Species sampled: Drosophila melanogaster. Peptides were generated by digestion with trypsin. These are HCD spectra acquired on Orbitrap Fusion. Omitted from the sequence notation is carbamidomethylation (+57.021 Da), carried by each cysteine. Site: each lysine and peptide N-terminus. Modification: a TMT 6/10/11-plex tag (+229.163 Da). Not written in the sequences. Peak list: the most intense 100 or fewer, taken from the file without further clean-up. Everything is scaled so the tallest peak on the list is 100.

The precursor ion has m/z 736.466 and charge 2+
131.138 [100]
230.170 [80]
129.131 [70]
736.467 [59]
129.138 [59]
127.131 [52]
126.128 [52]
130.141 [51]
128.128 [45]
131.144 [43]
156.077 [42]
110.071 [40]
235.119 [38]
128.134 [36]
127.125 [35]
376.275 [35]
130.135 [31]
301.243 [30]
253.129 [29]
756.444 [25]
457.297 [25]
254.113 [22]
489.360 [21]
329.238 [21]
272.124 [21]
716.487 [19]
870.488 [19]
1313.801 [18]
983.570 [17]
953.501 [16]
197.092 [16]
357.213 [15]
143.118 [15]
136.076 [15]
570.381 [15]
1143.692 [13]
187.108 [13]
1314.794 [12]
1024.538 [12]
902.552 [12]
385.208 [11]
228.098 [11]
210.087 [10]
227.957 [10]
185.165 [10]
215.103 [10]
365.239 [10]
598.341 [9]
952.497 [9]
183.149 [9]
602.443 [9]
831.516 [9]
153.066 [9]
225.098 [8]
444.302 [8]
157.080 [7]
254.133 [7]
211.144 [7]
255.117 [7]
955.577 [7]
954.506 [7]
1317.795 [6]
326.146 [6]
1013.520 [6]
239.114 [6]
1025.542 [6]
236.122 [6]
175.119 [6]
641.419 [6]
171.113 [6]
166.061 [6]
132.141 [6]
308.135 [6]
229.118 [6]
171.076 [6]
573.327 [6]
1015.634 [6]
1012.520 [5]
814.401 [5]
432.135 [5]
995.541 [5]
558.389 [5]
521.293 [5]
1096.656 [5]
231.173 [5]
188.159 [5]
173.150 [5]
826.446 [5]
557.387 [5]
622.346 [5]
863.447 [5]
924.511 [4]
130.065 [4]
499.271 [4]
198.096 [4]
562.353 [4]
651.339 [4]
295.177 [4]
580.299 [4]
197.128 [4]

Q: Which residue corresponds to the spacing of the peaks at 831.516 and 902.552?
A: The observed gap, 71.036, agrees with the residue mass of alanine (A), 71.037.

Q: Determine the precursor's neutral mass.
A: Applying (m/z − 1.00728) × 2 yields 1470.917 Da.

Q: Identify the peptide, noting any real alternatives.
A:
#1 VQLADNLLK (very strong, 99%)

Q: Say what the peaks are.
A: 126.128 reporter, 127.125 reporter, 127.131 reporter, 128.128 reporter, 128.134 reporter, 129.131 reporter, 129.138 reporter, 130.135 reporter, 130.141 reporter, 131.138 reporter, 131.144 reporter, 132.141 reporter isotope, 230.170 whole tag, 231.173 whole tag isotope, 301.243 a(1), 329.238 b(1), 376.275 y(1), 457.297 b(2), 489.360 y(2), 570.381 b(3), 602.443 y(3), 641.419 b(4), 716.487 y(4), 736.467 prec++, 756.444 b(5), 831.516 y(5), 870.488 b(6), 902.552 y(6), 955.577 a(7), 983.570 b(7), 1015.634 y(7), 1096.656 b(8), 1143.692 y(8)

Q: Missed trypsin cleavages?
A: Count: 0.

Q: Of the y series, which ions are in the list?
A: y1, y2, y3, y4, y5, y6, y7 and y8.